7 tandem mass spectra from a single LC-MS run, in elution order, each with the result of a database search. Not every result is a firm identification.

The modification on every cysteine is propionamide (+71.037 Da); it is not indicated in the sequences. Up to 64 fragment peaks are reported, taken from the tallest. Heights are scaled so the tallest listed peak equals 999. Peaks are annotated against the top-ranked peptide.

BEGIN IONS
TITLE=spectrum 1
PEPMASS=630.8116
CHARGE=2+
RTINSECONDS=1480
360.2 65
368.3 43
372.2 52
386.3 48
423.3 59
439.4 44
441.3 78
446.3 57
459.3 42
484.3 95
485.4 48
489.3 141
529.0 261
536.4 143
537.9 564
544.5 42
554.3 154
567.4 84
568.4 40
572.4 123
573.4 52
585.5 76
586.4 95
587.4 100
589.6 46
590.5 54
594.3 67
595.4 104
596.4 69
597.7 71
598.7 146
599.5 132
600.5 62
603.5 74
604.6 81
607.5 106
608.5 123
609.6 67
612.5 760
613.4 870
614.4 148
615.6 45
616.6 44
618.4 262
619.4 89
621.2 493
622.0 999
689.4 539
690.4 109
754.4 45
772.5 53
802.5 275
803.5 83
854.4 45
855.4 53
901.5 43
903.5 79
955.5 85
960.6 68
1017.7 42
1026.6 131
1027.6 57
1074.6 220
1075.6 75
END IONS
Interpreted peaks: 360.2 -> y3, 441.3 -> b6-H2O, 459.3 -> b6, 489.3 -> y4, 529.0 -> y11-H2O²⁺, 537.9 -> y11²⁺, 554.3 -> b7-H2O, 572.4 -> b7, 573.4 -> b7 isotope, 587.4 -> y12²⁺, 618.4 -> y5, 619.4 -> y5 isotope, 622.0 -> p-H2O²⁺, 689.4 -> y6, 690.4 -> y6 isotope, 754.4 -> b9-H2O, 772.5 -> b9, 802.5 -> y7, 803.5 -> y7 isotope, 901.5 -> b10, 903.5 -> y8, 960.6 -> y9, 1017.7 -> y10, 1074.6 -> y11, 1075.6 -> y11 isotope
First choice: SVGGGTIAEEGQR
Estimated probability: 0.99
Competing matches: none close
Backbone bonds with an ion: 10 of 12
Order not fixed by the main ion series: G11-R13

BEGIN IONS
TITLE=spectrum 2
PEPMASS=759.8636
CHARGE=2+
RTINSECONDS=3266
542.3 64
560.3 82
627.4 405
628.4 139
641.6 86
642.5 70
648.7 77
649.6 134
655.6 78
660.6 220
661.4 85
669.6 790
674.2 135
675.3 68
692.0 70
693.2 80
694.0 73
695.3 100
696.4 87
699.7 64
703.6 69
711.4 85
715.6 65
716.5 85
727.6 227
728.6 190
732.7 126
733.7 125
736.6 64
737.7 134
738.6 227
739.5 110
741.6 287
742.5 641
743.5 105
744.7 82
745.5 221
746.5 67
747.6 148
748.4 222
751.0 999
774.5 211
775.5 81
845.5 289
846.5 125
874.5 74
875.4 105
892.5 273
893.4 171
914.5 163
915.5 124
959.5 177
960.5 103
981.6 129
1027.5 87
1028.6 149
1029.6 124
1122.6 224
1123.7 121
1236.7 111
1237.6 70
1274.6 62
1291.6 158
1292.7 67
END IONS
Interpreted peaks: 542.3 -> y4-H2O, 560.3 -> y4, 627.4 -> b6, 628.4 -> b6 isotope, 669.6 -> b12²⁺, 674.2 -> y5, 675.3 -> y5 isotope, 745.5 -> y6, 751.0 -> p-H2O²⁺, 774.5 -> b7, 775.5 -> b7 isotope, 845.5 -> b8, 846.5 -> b8 isotope, 874.5 -> y7-H2O, 875.4 -> y7-NH3, 892.5 -> y7, 893.4 -> y7 isotope, 959.5 -> b9, 960.5 -> b9 isotope, 1122.6 -> b10, 1123.7 -> b10 isotope, 1236.7 -> b11, 1237.6 -> b11 isotope, 1274.6 -> y11-NH3, 1291.6 -> y11, 1292.7 -> y11 isotope
First choice: NIDKGVFANYNTY
Estimated probability: 0.99
Competing matches: none close
Backbone bonds with an ion: 8 of 12
Order not fixed by the main ion series: N1-I2, D3-V6

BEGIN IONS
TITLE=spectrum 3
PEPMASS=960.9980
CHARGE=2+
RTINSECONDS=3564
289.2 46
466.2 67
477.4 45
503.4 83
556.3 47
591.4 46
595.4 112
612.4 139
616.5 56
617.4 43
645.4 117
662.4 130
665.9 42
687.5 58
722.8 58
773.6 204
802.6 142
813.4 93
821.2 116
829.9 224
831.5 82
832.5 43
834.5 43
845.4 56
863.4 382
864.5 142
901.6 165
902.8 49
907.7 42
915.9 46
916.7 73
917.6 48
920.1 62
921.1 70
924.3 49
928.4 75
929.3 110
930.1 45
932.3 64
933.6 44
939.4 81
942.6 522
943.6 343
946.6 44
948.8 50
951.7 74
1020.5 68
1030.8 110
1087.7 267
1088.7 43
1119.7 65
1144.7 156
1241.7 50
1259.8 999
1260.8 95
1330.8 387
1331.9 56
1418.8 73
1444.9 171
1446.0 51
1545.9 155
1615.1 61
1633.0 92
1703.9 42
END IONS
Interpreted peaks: 289.2 -> y3, 477.4 -> b4, 503.4 -> y5, 591.4 -> b5, 616.5 -> y6, 645.4 -> b6-NH3, 662.4 -> b6, 665.9 -> y14²⁺, 687.5 -> y7, 773.6 -> y16²⁺, 802.6 -> y8, 821.2 -> y17-H2O²⁺, 829.9 -> y17²⁺, 834.5 -> b8, 901.6 -> y9, 902.8 -> y9 isotope, 1020.5 -> b10, 1030.8 -> y10, 1087.7 -> y11, 1088.7 -> y11 isotope, 1119.7 -> b11, 1144.7 -> y12, 1241.7 -> y13-H2O, 1259.8 -> y13, 1260.8 -> y13 isotope, 1330.8 -> y14, 1331.9 -> y14 isotope, 1418.8 -> b14, 1444.9 -> y15, 1446.0 -> y15 isotope, 1545.9 -> y16, 1633.0 -> b16, 1703.9 -> b17
First choice: VYITNAN[+0.9840]GGEVDALTIAAK
Estimated probability: 0.99
Competing matches: none close
Backbone bonds with an ion: 15 of 18
Order not fixed by the main ion series: V1-Y2, T15-I16, A18-K19

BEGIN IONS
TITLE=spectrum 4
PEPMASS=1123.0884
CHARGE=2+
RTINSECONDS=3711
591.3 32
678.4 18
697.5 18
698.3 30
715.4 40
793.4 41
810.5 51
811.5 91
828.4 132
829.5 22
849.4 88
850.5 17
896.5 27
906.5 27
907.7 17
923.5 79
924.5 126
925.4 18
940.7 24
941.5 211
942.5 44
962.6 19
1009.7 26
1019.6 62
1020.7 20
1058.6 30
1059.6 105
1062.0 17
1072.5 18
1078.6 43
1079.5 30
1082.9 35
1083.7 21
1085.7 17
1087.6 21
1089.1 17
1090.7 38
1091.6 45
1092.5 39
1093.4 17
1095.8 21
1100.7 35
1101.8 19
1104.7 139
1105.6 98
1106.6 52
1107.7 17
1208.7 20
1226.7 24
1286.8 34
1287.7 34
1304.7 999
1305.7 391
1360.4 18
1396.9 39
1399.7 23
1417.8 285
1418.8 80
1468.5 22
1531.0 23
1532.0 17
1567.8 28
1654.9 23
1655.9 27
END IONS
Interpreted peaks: 591.3 -> y5, 678.4 -> y6, 698.3 -> b7-NH3, 715.4 -> b7, 810.5 -> b8-H2O, 811.5 -> b8-NH3, 828.4 -> b8, 829.5 -> b8 isotope, 849.4 -> y8, 850.5 -> y8 isotope, 923.5 -> b9-H2O, 924.5 -> b9-NH3, 925.4 -> b9-NH3 isotope, 941.5 -> b9, 942.5 -> b9 isotope, 962.6 -> y9, 1019.6 -> y10, 1078.6 -> y21-H2O²⁺, 1087.6 -> y21²⁺, 1208.7 -> b12-H2O, 1226.7 -> b12, 1286.8 -> y13-H2O, 1287.7 -> y13-NH3, 1304.7 -> y13, 1305.7 -> y13 isotope, 1399.7 -> y14-H2O, 1417.8 -> y14, 1418.8 -> y14 isotope, 1531.0 -> y15, 1532.0 -> y15 isotope, 1567.8 -> b16, 1654.9 -> b17, 1655.9 -> b17 isotope
First choice: AITEEGNIIPTSGIGNSPSFIK
Estimated probability: 0.90
Competing matches: none close
Backbone bonds with an ion: 9 of 21
Order not fixed by the main ion series: I2-N7, P10-S12, G15-N16, P18-K22

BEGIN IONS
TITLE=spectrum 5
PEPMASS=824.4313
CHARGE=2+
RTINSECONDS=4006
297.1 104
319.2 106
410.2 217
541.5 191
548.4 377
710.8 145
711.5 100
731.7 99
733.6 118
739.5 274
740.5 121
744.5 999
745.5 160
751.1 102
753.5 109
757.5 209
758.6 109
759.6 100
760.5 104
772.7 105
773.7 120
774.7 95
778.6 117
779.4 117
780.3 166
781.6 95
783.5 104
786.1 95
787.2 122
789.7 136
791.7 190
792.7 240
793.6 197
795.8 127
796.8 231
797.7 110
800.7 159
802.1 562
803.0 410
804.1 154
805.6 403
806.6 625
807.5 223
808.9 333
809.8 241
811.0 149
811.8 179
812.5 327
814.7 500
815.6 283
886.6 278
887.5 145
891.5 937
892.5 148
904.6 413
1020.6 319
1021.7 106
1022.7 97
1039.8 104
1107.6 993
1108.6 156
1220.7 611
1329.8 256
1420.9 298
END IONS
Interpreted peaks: 297.1 -> b3-H2O, 319.2 -> y3, 410.2 -> b4-H2O, 541.5 -> b5, 739.5 -> b7-H2O, 744.5 -> y7, 745.5 -> y7 isotope, 757.5 -> b7, 758.6 -> b7 isotope, 886.6 -> b8-H2O, 891.5 -> y8, 892.5 -> y8 isotope, 904.6 -> b8, 1020.6 -> y9, 1021.7 -> y9 isotope, 1107.6 -> y10, 1108.6 -> y10 isotope, 1220.7 -> y11, 1329.8 -> b12, 1420.9 -> y13
First choice: NISIISEFPTNIN[+0.9840]GK
Estimated probability: 0.95
Competing matches: none close
Backbone bonds with an ion: 7 of 14
Order not fixed by the main ion series: N1-I2, S3-I4, P9-I12, N13-K15

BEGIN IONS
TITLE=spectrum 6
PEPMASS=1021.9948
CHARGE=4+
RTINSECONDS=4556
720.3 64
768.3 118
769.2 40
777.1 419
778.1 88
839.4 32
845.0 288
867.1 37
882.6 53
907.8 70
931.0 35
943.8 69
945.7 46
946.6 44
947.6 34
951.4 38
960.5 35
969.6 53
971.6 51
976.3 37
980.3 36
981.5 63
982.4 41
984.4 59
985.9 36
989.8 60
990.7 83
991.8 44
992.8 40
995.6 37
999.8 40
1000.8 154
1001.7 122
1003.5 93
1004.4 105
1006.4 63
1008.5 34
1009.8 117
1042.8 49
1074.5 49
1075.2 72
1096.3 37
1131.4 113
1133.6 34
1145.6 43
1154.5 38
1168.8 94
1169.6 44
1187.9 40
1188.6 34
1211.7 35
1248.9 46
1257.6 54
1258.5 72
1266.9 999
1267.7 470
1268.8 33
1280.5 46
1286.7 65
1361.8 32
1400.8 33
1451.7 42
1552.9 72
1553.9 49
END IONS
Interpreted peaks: 777.1 -> b14²⁺, 845.0 -> y23³⁺, 1000.8 -> y18²⁺, 1008.5 -> b9-NH3, 1074.5 -> y19²⁺, 1154.5 -> b10, 1168.8 -> y21²⁺, 1211.7 -> b11, 1266.9 -> y23²⁺, 1552.9 -> b14, 1553.9 -> b14 isotope
First choice: NILRPMTAQEGNNLPVSTFN[+0.9840]GIEDGTFPCGTAAYEKR isolated at M+1
Estimated probability: 0.70
Competing matches: none close

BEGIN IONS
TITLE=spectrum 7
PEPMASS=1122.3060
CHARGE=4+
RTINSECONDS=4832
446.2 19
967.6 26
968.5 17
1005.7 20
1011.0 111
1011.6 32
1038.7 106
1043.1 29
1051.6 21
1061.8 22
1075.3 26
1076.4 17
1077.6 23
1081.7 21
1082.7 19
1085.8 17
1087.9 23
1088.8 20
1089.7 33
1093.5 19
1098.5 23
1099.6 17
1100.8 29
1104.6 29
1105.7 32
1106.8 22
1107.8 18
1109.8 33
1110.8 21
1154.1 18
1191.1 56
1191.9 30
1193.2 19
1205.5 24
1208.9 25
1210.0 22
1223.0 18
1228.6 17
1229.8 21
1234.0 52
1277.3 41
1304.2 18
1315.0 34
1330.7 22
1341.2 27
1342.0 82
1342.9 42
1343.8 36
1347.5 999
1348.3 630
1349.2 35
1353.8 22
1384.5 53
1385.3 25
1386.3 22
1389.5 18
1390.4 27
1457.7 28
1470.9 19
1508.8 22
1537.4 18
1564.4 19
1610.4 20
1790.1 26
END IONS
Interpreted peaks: 1043.1 -> y27³⁺, 1087.9 -> y19²⁺, 1104.6 -> y10, 1205.5 -> y11, 1208.9 -> y21²⁺, 1342.0 -> b35³⁺
First choice: IGFQPNEESVQEIIELNKLEYIDLEGMFTHFATADEVSK isolated at M+2
Estimated probability: 0.85
Competing matches: none close
Backbone bonds with an ion: 6 of 38
Order not fixed by the main ion series: I1-E12, I13-K18, L19-E20, Y21-F28, H30-D35, E36-K39

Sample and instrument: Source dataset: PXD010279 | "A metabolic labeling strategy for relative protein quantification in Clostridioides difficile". The sample under study is from Clostridioides difficile 630. Cytosolic protein from sonicated cells, 14N sample mixed 1:1 with 15N heavy standard, SDS-PAGE with 10 gel slices, in-gel trypsin digestion, iRT peptides; nanoLC C18 80 min gradient, LTQ Orbitrap Velos Pro, top-20 DDA. Sample details: strain: 630Δerm; material: cells; extract: cytosolic protein fraction; medium: brain heart infusion (BHI) complex medium; time: late exponential phase; internal standard: 15N-labelled cells grown on 15N-CDCM. Digestion was done with trypsin. The instrument was LTQ Orbitrap Velos, and the fragmentation method was CID. Fragments were measured at unit resolution, so match them within 0.5 m/z.